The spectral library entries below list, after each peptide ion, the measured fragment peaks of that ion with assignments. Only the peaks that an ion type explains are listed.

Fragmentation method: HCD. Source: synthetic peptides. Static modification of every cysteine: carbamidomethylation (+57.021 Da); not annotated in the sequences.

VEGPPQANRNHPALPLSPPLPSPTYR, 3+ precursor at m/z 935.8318
110.071=94 (imm H)
141.102=71 (internal PA-CO)
169.097=261 (internal PA)
175.119=147 (y1)
183.149=160 (internal LP-CO)
201.123=110 (a2)
211.144=116 (internal LP)
282.180=87 (internal PAL)
298.177=109 (internal PLS)
308.195=80 (internal PPL)
514.283=562 (y9^2)
536.281=96 (y4)
600.796=401 (b11^2)
649.322=210 (b12^2)
676.329=119 (b13-NH3^2)
684.842=559 (b13^2)
703.345=70 (y6-NH3)
720.368=460 (y6)
741.383=397 (b14^2)
833.451=91 (y7)
930.502=538 (y8)
1010.532=102 (y9-NH3)
1027.558=875 (y9)
1063.528=131 (b10)
1114.590=377 (y10)
1172.597=146 (a11)
1183.567=74 (b11-NH3)
1200.589=406 (b11)
1227.675=111 (y11)
1324.724=1000 (y12)
1481.760=87 (b14)
1605.890=89 (y15)
ID confidence: 99%

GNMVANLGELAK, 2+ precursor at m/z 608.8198
104.053=59 (imm M)
129.102=105 (y1-H2O)
130.086=81 (y1-NH3)
144.076=37 (a2)
147.112=143 (y1)
155.045=240 (b2-NH3)
171.112=41 (internal VA)
172.071=1000 (b2)
186.086=66 (internal AN)
200.139=80 (y2-H2O)
203.121=227 (internal MV-CO)
218.149=183 (y2)
228.134=85 (internal NL)
231.116=72 (internal MV)
275.116=80 (a3)
285.155=85 (internal VAN)
286.084=248 (b3-NH3)
299.170=64 (internal ANL)
300.155=167 (internal LGE)
303.111=423 (b3)
331.233=224 (y3)
371.192=63 (internal GELA)
385.153=47 (b4-NH3)
414.197=78 (internal NLGE)
460.276=77 (y4)
499.287=37 (y5-H2O)
517.297=345 (y5)
630.380=162 (y6)
727.401=43 (y7-NH3)
744.424=238 (y7)
798.433=36 (y8-NH3)
815.460=783 (y8)
914.527=274 (y9)
1045.573=54 (y10)
ID confidence: 99%